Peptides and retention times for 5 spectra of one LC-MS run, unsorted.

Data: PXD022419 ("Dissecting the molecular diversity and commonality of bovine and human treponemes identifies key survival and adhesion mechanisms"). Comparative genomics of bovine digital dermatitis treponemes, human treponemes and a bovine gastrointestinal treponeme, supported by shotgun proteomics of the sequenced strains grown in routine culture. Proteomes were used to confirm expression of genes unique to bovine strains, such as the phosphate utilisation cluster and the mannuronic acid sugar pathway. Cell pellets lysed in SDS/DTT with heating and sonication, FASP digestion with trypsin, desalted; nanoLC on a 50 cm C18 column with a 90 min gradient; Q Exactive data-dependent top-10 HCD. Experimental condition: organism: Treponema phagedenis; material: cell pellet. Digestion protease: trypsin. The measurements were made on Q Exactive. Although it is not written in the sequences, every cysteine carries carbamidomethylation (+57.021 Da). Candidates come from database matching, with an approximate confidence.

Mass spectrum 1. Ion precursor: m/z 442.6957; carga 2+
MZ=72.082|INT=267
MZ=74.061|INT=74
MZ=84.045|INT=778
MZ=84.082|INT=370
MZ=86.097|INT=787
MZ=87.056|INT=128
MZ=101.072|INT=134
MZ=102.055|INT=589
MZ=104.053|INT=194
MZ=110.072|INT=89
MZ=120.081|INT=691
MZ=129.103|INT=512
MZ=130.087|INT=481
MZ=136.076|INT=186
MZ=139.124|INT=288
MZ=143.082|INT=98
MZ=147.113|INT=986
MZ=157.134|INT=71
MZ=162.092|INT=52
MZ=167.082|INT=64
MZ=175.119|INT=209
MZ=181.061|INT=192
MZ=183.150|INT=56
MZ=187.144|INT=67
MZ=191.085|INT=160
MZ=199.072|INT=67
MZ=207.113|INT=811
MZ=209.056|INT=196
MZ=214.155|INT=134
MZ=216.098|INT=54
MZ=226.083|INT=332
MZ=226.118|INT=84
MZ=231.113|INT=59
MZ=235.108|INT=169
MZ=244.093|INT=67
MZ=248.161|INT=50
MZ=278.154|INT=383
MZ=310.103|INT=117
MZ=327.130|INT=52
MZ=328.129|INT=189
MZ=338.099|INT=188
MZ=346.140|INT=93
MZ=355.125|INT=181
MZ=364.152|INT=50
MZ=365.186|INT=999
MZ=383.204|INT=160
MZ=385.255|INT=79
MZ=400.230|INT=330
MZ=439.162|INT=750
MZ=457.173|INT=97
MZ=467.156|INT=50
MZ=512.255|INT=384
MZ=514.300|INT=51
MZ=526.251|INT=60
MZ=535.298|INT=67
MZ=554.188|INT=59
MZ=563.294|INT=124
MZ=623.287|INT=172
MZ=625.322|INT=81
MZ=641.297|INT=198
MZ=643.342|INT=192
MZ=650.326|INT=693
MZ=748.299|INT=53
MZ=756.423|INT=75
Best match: ENEFSMK
Conf.: high
Not ruled out: none
Peak assignments:
MZ=72.082|INT=267 = unknown
MZ=74.061|INT=74 = unknown
MZ=84.045|INT=778 = Imm-E-H2O
MZ=84.082|INT=370 = Imm-K-NH3
MZ=86.097|INT=787 = unknown
MZ=87.056|INT=128 = Imm-N
MZ=101.072|INT=134 = unknown
MZ=102.055|INT=589 = a(1)
MZ=104.053|INT=194 = Imm-M
MZ=110.072|INT=89 = unknown
MZ=120.081|INT=691 = Imm-F
MZ=129.103|INT=512 = y(1)-H2O
MZ=130.087|INT=481 = y(1)-NH3
MZ=136.076|INT=186 = unknown
MZ=139.124|INT=288 = unknown
MZ=143.082|INT=98 = unknown
MZ=147.113|INT=986 = y(1)
MZ=157.134|INT=71 = unknown
MZ=162.092|INT=52 = unknown
MZ=167.082|INT=64 = unknown
MZ=175.119|INT=209 = unknown
MZ=181.061|INT=192 = unknown
MZ=183.150|INT=56 = unknown
MZ=187.144|INT=67 = unknown
MZ=191.085|INT=160 = unknown
MZ=199.072|INT=67 = unknown
MZ=207.113|INT=811 = unknown
MZ=209.056|INT=196 = unknown
MZ=214.155|INT=134 = unknown
MZ=216.098|INT=54 = a(2)
MZ=226.083|INT=332 = b(2)-H2O
MZ=226.118|INT=84 = unknown
MZ=231.113|INT=59 = unknown
MZ=235.108|INT=169 = unknown
MZ=244.093|INT=67 = b(2)
MZ=248.161|INT=50 = unknown
MZ=278.154|INT=383 = y(2)
MZ=310.103|INT=117 = unknown
MZ=327.130|INT=52 = unknown
MZ=328.129|INT=189 = unknown
MZ=338.099|INT=188 = unknown
MZ=346.140|INT=93 = int(EFS-H2O)
MZ=355.125|INT=181 = b(3)-H2O
MZ=364.152|INT=50 = int(EFS)
MZ=365.186|INT=999 = y(3)
MZ=383.204|INT=160 = unknown
MZ=385.255|INT=79 = unknown
MZ=400.230|INT=330 = unknown
MZ=439.162|INT=750 = unknown
MZ=457.173|INT=97 = unknown
MZ=467.156|INT=50 = unknown
MZ=512.255|INT=384 = y(4)
MZ=514.300|INT=51 = unknown
MZ=526.251|INT=60 = unknown
MZ=535.298|INT=67 = unknown
MZ=554.188|INT=59 = unknown
MZ=563.294|INT=124 = unknown
MZ=623.287|INT=172 = y(5)-H2O
MZ=625.322|INT=81 = unknown
MZ=641.297|INT=198 = y(5)
MZ=643.342|INT=192 = unknown
MZ=650.326|INT=693 = unknown
MZ=748.299|INT=53 = unknown
MZ=756.423|INT=75 = unknown
Recorded at 30.0 min

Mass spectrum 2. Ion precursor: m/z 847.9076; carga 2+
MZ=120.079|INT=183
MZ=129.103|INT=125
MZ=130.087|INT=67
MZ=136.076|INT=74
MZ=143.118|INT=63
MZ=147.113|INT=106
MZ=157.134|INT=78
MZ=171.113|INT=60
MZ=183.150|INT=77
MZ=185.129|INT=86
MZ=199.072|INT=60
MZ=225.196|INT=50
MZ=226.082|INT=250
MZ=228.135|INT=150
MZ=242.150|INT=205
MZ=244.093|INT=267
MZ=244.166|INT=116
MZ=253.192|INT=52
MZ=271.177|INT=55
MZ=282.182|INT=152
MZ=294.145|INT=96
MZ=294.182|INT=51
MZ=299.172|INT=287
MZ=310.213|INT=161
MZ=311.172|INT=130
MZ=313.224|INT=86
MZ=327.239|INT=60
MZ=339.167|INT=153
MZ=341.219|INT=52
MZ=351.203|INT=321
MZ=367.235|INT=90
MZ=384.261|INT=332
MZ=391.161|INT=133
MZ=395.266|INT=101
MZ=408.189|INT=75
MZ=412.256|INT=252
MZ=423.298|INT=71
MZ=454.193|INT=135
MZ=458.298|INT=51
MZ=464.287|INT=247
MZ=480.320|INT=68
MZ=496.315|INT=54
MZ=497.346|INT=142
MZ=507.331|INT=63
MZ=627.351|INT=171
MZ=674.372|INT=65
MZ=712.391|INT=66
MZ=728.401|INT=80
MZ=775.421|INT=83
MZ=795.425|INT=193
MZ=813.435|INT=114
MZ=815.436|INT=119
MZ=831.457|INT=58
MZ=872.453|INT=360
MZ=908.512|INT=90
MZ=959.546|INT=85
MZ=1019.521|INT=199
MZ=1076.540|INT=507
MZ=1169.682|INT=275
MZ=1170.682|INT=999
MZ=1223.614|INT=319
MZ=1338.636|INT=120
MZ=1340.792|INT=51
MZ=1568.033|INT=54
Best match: ENLDFGFGSTYIGFK
Conf.: high
Not ruled out: none
Peak assignments:
MZ=120.079|INT=183 = Imm-F
MZ=129.103|INT=125 = y(1)-H2O
MZ=130.087|INT=67 = y(1)-NH3
MZ=136.076|INT=74 = Imm-Y
MZ=143.118|INT=63 = unknown
MZ=147.113|INT=106 = y(1)
MZ=157.134|INT=78 = unknown
MZ=171.113|INT=60 = unknown
MZ=183.150|INT=77 = unknown
MZ=185.129|INT=86 = unknown
MZ=199.072|INT=60 = unknown
MZ=225.196|INT=50 = unknown
MZ=226.082|INT=250 = b(2)-H2O
MZ=228.135|INT=150 = unknown
MZ=242.150|INT=205 = unknown
MZ=244.093|INT=267 = b(2)
MZ=244.166|INT=116 = unknown
MZ=253.192|INT=52 = unknown
MZ=271.177|INT=55 = unknown
MZ=282.182|INT=152 = unknown
MZ=294.145|INT=96 = unknown
MZ=294.182|INT=51 = y(2)
MZ=299.172|INT=287 = unknown
MZ=310.213|INT=161 = unknown
MZ=311.172|INT=130 = unknown
MZ=313.224|INT=86 = unknown
MZ=327.239|INT=60 = unknown
MZ=339.167|INT=153 = b(3)-H2O
MZ=341.219|INT=52 = unknown
MZ=351.203|INT=321 = y(3)
MZ=367.235|INT=90 = unknown
MZ=384.261|INT=332 = unknown
MZ=391.161|INT=133 = unknown
MZ=395.266|INT=101 = unknown
MZ=408.189|INT=75 = unknown
MZ=412.256|INT=252 = unknown
MZ=423.298|INT=71 = unknown
MZ=454.193|INT=135 = b(4)-H2O
MZ=458.298|INT=51 = unknown
MZ=464.287|INT=247 = y(4)
MZ=480.320|INT=68 = unknown
MZ=496.315|INT=54 = unknown
MZ=497.346|INT=142 = unknown
MZ=507.331|INT=63 = unknown
MZ=627.351|INT=171 = y(5)
MZ=674.372|INT=65 = unknown
MZ=712.391|INT=66 = unknown
MZ=728.401|INT=80 = y(6)
MZ=775.421|INT=83 = unknown
MZ=795.425|INT=193 = unknown
MZ=813.435|INT=114 = unknown
MZ=815.436|INT=119 = y(7)
MZ=831.457|INT=58 = unknown
MZ=872.453|INT=360 = y(8)
MZ=908.512|INT=90 = unknown
MZ=959.546|INT=85 = unknown
MZ=1019.521|INT=199 = y(9)
MZ=1076.540|INT=507 = y(10)
MZ=1169.682|INT=275 = unknown
MZ=1170.682|INT=999 = unknown
MZ=1223.614|INT=319 = y(11)
MZ=1338.636|INT=120 = y(12)
MZ=1340.792|INT=51 = unknown
MZ=1568.033|INT=54 = unknown
Another precursor seems to contribute: AIGLGIPIAITTDTLPK, charge 2, m/z 847.51; its peaks: b(2) 185.13, b(3) 242.15, y(2) 244.17, b(5) 412.26, y(4) 458.30, y(6) 674.37, y(7) 775.42, y(9) 959.55, y(11) 1169.68
Recorded at 71.5 min

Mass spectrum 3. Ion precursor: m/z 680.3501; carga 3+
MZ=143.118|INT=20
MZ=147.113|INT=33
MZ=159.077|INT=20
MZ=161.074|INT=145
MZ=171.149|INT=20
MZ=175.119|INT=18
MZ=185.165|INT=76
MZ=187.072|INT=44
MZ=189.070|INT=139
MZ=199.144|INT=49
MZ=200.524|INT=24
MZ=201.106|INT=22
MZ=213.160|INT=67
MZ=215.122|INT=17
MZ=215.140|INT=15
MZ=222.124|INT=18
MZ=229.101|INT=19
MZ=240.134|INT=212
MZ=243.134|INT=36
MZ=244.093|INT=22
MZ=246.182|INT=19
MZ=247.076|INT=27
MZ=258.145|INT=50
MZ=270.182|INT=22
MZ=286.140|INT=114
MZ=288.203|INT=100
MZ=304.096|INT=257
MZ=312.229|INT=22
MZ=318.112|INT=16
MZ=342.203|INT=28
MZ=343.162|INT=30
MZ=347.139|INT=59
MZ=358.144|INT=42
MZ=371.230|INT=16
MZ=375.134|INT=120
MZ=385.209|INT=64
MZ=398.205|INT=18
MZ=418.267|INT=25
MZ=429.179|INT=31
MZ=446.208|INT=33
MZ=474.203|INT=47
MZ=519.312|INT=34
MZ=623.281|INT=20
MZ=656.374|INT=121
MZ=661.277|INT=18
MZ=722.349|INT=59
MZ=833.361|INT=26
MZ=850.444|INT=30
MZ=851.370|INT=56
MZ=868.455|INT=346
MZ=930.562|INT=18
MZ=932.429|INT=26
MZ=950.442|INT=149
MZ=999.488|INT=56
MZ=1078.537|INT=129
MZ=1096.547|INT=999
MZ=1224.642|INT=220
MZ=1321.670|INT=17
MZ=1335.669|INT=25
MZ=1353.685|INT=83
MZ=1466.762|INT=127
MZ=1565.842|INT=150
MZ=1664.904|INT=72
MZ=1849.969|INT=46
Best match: GMDAVVIEKPMPDHTTAVK
Conf.: high
Not ruled out: none
Peak assignments:
MZ=143.118|INT=20 = unknown
MZ=147.113|INT=33 = y(1)
MZ=159.077|INT=20 = int(DA-CO)
MZ=161.074|INT=145 = a(2)
MZ=171.149|INT=20 = int(VV-CO)
MZ=175.119|INT=18 = unknown
MZ=185.165|INT=76 = int(VI-CO)
MZ=187.072|INT=44 = int(DA)
MZ=189.070|INT=139 = b(2)
MZ=199.144|INT=49 = int(VV)
MZ=200.524|INT=24 = unknown
MZ=201.106|INT=22 = int(PM-CO)
MZ=213.160|INT=67 = int(VI)
MZ=215.122|INT=17 = unknown
MZ=215.140|INT=15 = int(IE-CO)
MZ=222.124|INT=18 = unknown
MZ=229.101|INT=19 = int(PM)
MZ=240.134|INT=212 = int(EK-H2O)
MZ=243.134|INT=36 = int(IE)
MZ=244.093|INT=22 = unknown
MZ=246.182|INT=19 = y(2)
MZ=247.076|INT=27 = int(MD)
MZ=258.145|INT=50 = int(EK)
MZ=270.182|INT=22 = int(AVV)
MZ=286.140|INT=114 = int(DAV)
MZ=288.203|INT=100 = unknown
MZ=304.096|INT=257 = b(3)
MZ=312.229|INT=22 = int(VVI)
MZ=318.112|INT=16 = int(MDA)
MZ=342.203|INT=28 = int(VIE)
MZ=343.162|INT=30 = unknown
MZ=347.139|INT=59 = a(4)
MZ=358.144|INT=42 = unknown
MZ=371.230|INT=16 = int(IEK)
MZ=375.134|INT=120 = b(4)
MZ=385.209|INT=64 = int(DAVV)
MZ=398.205|INT=18 = unknown
MZ=418.267|INT=25 = y(4)
MZ=429.179|INT=31 = unknown
MZ=446.208|INT=33 = a(5)
MZ=474.203|INT=47 = b(5)
MZ=519.312|INT=34 = y(5)
MZ=623.281|INT=20 = int(PDHTTA)
MZ=656.374|INT=121 = y(6)
MZ=661.277|INT=18 = unknown
MZ=722.349|INT=59 = unknown
MZ=833.361|INT=26 = unknown
MZ=850.444|INT=30 = y(8)-H2O
MZ=851.370|INT=56 = unknown
MZ=868.455|INT=346 = y(8)
MZ=930.562|INT=18 = unknown
MZ=932.429|INT=26 = unknown
MZ=950.442|INT=149 = unknown
MZ=999.488|INT=56 = y(9)
MZ=1078.537|INT=129 = y(10)-H2O
MZ=1096.547|INT=999 = y(10)
MZ=1224.642|INT=220 = y(11)
MZ=1321.670|INT=17 = unknown
MZ=1335.669|INT=25 = y(12)-H2O
MZ=1353.685|INT=83 = y(12)
MZ=1466.762|INT=127 = y(13)
MZ=1565.842|INT=150 = y(14)
MZ=1664.904|INT=72 = y(15)
MZ=1849.969|INT=46 = unknown
Recorded at 37.4 min

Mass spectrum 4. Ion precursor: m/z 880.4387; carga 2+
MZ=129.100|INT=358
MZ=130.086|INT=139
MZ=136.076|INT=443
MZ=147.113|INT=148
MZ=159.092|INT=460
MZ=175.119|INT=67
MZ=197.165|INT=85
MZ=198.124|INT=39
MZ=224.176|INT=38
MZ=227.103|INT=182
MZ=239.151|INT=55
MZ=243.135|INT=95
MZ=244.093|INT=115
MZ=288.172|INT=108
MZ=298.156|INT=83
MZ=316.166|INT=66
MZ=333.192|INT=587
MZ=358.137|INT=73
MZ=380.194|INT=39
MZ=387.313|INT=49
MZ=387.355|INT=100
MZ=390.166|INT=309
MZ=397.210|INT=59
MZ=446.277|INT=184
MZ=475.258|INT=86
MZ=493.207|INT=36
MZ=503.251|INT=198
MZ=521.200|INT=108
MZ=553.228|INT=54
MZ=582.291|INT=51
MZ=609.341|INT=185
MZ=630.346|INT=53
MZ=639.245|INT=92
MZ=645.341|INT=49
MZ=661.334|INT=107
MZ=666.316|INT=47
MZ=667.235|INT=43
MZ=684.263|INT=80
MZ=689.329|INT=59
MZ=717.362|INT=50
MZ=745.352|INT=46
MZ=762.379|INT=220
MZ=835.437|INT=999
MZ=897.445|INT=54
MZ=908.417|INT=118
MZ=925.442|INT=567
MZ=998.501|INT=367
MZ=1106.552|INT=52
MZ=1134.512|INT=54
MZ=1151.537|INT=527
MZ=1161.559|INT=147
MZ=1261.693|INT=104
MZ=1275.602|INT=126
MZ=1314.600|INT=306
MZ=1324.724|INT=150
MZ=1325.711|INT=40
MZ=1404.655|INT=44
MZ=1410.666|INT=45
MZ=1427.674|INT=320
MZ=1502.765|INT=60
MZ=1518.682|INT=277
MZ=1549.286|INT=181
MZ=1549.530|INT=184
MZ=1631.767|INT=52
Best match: KINENYYPEYLWK
Conf.: high
Not ruled out: none
Peak assignments:
MZ=129.100|INT=358 = unknown
MZ=130.086|INT=139 = y(1)-NH3
MZ=136.076|INT=443 = Imm-Y
MZ=147.113|INT=148 = y(1)
MZ=159.092|INT=460 = Imm-W
MZ=175.119|INT=67 = unknown
MZ=197.165|INT=85 = unknown
MZ=198.124|INT=39 = unknown
MZ=224.176|INT=38 = b(2)-H2O
MZ=227.103|INT=182 = int(PE)
MZ=239.151|INT=55 = unknown
MZ=243.135|INT=95 = unknown
MZ=244.093|INT=115 = int(NE)
MZ=288.172|INT=108 = unknown
MZ=298.156|INT=83 = unknown
MZ=316.166|INT=66 = y(2)-NH3
MZ=333.192|INT=587 = y(2)
MZ=358.137|INT=73 = int(NEN)
MZ=380.194|INT=39 = unknown
MZ=387.313|INT=49 = unknown
MZ=387.355|INT=100 = unknown
MZ=390.166|INT=309 = int(YPE)
MZ=397.210|INT=59 = unknown
MZ=446.277|INT=184 = y(3)
MZ=475.258|INT=86 = unknown
MZ=493.207|INT=36 = unknown
MZ=503.251|INT=198 = int(PEYL)
MZ=521.200|INT=108 = int(NENY)
MZ=553.228|INT=54 = int(YYPE)
MZ=582.291|INT=51 = b(5)-NH3
MZ=609.341|INT=185 = y(4)
MZ=630.346|INT=53 = unknown
MZ=639.245|INT=92 = unknown
MZ=645.341|INT=49 = unknown
MZ=661.334|INT=107 = unknown
MZ=666.316|INT=47 = unknown
MZ=667.235|INT=43 = unknown
MZ=684.263|INT=80 = unknown
MZ=689.329|INT=59 = int(PEYLW)
MZ=717.362|INT=50 = unknown
MZ=745.352|INT=46 = b(6)-NH3
MZ=762.379|INT=220 = b(6)
MZ=835.437|INT=999 = y(6)
MZ=897.445|INT=54 = a(7)
MZ=908.417|INT=118 = b(7)-NH3
MZ=925.442|INT=567 = b(7)
MZ=998.501|INT=367 = y(7)
MZ=1106.552|INT=52 = unknown
MZ=1134.512|INT=54 = b(9)-NH3
MZ=1151.537|INT=527 = b(9)
MZ=1161.559|INT=147 = y(8)
MZ=1261.693|INT=104 = unknown
MZ=1275.602|INT=126 = y(9)
MZ=1314.600|INT=306 = b(10)
MZ=1324.724|INT=150 = unknown
MZ=1325.711|INT=40 = unknown
MZ=1404.655|INT=44 = y(10)
MZ=1410.666|INT=45 = b(11)-NH3
MZ=1427.674|INT=320 = b(11)
MZ=1502.765|INT=60 = unknown
MZ=1518.682|INT=277 = y(11)
MZ=1549.286|INT=181 = unknown
MZ=1549.530|INT=184 = unknown
MZ=1631.767|INT=52 = y(12)
Recorded at 51.8 min

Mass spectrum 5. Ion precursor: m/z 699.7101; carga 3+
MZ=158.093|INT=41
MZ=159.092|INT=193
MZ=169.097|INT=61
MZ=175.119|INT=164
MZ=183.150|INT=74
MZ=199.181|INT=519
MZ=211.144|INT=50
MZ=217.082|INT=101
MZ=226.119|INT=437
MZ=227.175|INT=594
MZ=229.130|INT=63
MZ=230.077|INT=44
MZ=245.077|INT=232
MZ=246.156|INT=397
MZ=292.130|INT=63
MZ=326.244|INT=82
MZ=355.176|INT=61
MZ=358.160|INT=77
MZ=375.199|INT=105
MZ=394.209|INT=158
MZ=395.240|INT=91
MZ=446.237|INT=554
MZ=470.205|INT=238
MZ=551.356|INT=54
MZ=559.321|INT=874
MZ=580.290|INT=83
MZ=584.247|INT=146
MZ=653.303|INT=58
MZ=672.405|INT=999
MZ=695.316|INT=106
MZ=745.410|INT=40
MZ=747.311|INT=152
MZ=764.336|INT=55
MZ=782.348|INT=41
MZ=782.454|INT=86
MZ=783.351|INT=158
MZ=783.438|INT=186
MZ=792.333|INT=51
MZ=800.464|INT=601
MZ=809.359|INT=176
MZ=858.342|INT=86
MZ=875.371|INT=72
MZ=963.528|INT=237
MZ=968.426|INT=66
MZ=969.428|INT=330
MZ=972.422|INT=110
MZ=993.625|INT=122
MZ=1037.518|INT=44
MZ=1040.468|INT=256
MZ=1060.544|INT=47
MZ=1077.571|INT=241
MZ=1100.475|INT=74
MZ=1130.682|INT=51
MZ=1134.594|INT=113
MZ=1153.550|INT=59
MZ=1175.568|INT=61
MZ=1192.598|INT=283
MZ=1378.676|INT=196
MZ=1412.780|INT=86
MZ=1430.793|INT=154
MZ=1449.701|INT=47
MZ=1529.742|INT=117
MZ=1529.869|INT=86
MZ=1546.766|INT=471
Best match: LIVPQPAWDNYQLIAEAR
Conf.: high
Not ruled out: none
Peak assignments:
MZ=158.093|INT=41 = y(1)-NH3
MZ=159.092|INT=193 = Imm-W
MZ=169.097|INT=61 = int(PA)
MZ=175.119|INT=164 = y(1)
MZ=183.150|INT=74 = unknown
MZ=199.181|INT=519 = a(2)
MZ=211.144|INT=50 = unknown
MZ=217.082|INT=101 = unknown
MZ=226.119|INT=437 = int(PQ)
MZ=227.175|INT=594 = b(2)
MZ=229.130|INT=63 = y(2)-NH3
MZ=230.077|INT=44 = int(DN)
MZ=245.077|INT=232 = unknown
MZ=246.156|INT=397 = y(2)
MZ=292.130|INT=63 = int(YQ)
MZ=326.244|INT=82 = b(3)
MZ=355.176|INT=61 = int(PAW)
MZ=358.160|INT=77 = unknown
MZ=375.199|INT=105 = y(3)
MZ=394.209|INT=158 = int(PQPA)
MZ=395.240|INT=91 = unknown
MZ=446.237|INT=554 = y(4)
MZ=470.205|INT=238 = int(PAWD)
MZ=551.356|INT=54 = b(5)
MZ=559.321|INT=874 = y(5)
MZ=580.290|INT=83 = int(PQPAW)
MZ=584.247|INT=146 = int(PAWDN)
MZ=653.303|INT=58 = unknown
MZ=672.405|INT=999 = y(6)
MZ=695.316|INT=106 = int(PQPAWD)
MZ=745.410|INT=40 = unknown
MZ=747.311|INT=152 = int(PAWDNY)
MZ=764.336|INT=55 = unknown
MZ=782.348|INT=41 = unknown
MZ=782.454|INT=86 = y(7)-H2O
MZ=783.351|INT=158 = unknown
MZ=783.438|INT=186 = y(7)-NH3
MZ=792.333|INT=51 = unknown
MZ=800.464|INT=601 = y(7)
MZ=809.359|INT=176 = unknown
MZ=858.342|INT=86 = unknown
MZ=875.371|INT=72 = unknown
MZ=963.528|INT=237 = y(8)
MZ=968.426|INT=66 = unknown
MZ=969.428|INT=330 = unknown
MZ=972.422|INT=110 = unknown
MZ=993.625|INT=122 = unknown
MZ=1037.518|INT=44 = unknown
MZ=1040.468|INT=256 = unknown
MZ=1060.544|INT=47 = y(9)-NH3
MZ=1077.571|INT=241 = y(9)
MZ=1100.475|INT=74 = unknown
MZ=1130.682|INT=51 = unknown
MZ=1134.594|INT=113 = b(10)
MZ=1153.550|INT=59 = unknown
MZ=1175.568|INT=61 = y(10)-NH3
MZ=1192.598|INT=283 = y(10)
MZ=1378.676|INT=196 = y(11)
MZ=1412.780|INT=86 = unknown
MZ=1430.793|INT=154 = unknown
MZ=1449.701|INT=47 = y(12)
MZ=1529.742|INT=117 = y(13)-NH3
MZ=1529.869|INT=86 = unknown
MZ=1546.766|INT=471 = y(13)
Recorded at 69.8 min